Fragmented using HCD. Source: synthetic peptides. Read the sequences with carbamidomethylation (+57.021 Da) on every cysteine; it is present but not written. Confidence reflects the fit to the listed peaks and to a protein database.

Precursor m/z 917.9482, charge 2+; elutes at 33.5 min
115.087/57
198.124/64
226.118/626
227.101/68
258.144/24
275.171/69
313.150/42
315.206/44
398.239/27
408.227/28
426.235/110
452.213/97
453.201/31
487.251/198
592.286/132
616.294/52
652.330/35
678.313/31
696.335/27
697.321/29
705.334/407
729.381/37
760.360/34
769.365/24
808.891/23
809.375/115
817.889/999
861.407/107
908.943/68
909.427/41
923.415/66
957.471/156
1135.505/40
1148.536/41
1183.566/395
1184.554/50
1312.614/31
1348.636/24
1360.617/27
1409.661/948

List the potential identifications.
LSPQPEPEPMLEPDQK [99%]

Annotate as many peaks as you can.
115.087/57 [none]
198.124/64 [int. PQ-CO]
226.118/626 [int. PQ]
227.101/68 [int. PE]
258.144/24 [y(2)-NH3]
275.171/69 [y(2)]
313.150/42 [int. SPQ]
315.206/44 [none]
398.239/27 [a(4)]
408.227/28 [b(4)-H2O]
426.235/110 [b(4)]
452.213/97 [int. PQPE]
453.201/31 [int. PEPE]
487.251/198 [y(4)]
592.286/132 [y(10)++]
616.294/52 [y(5)]
652.330/35 [b(6)]
678.313/31 [int. PQPEPE]
696.335/27 [y(12)-H2O++]
697.321/29 [int. PEPMLE]
705.334/407 [y(12)++]
729.381/37 [y(6)]
760.360/34 [y(13)-H2O++]
769.365/24 [y(13)++]
808.891/23 [y(14)-H2O++]
809.375/115 [y(14)-NH3++]
817.889/999 [y(14)++]
861.407/107 [y(15)++]
908.943/68 [p-H2O++]
909.427/41 [p-NH3++]
923.415/66 [none]
957.471/156 [y(8)]
1135.505/40 [none]
1148.536/41 [none]
1183.566/395 [y(10)]
1184.554/50 [none]
1312.614/31 [y(11)]
1348.636/24 [b(12)]
1360.617/27 [none]
1409.661/948 [y(12)]

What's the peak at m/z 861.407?
mz=861.407; ion=y(15)++; description=the last 15 residues (SPQPEPEPMLEPDQK), charge 2+

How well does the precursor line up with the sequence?
Calculation gives m/z 917.9482, hence an error of 0.0 ppm.

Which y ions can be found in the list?
y2, y4, y5, y6, y8, y10, y11, y12, y13, y14 and y15.

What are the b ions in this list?
b4, b6 and b12.